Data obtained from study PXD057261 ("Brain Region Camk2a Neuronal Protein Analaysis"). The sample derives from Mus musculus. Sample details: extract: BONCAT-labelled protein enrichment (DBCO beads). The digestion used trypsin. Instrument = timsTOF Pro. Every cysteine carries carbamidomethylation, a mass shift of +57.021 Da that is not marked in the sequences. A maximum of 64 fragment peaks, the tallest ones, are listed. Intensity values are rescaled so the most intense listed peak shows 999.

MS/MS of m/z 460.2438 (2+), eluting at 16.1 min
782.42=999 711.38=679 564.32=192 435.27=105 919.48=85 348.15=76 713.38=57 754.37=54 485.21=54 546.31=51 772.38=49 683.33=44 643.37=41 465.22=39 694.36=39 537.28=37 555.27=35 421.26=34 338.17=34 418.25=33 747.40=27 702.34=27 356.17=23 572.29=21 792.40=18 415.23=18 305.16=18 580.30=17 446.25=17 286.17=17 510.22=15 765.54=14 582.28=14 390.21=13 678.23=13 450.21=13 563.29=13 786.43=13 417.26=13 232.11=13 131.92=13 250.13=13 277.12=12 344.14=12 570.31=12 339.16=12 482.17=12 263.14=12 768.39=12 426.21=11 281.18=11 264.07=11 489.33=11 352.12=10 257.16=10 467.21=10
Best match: HAFEIFR (very high, 99%)
Modifications: none; Chemical formula: C44H62N12O10; Monoisotopic mass: 918.4712 Da; Intensity explained: 70%; Precursor neutral mass: 918.473 Da; Order taken from the database: I5-R7
Annotated peaks: y3 at 435.27, y4 at 564.32, y5 at 711.38, y6 at 782.42, b3 at 356.17, b4 at 485.21, y2-NH3 at 305.16, y3-H2O at 417.26, y4-H2O at 546.31, y5-NH3 at 694.36, b4-H2O at 467.21, internal FE at 277.12, internal AFE at 348.15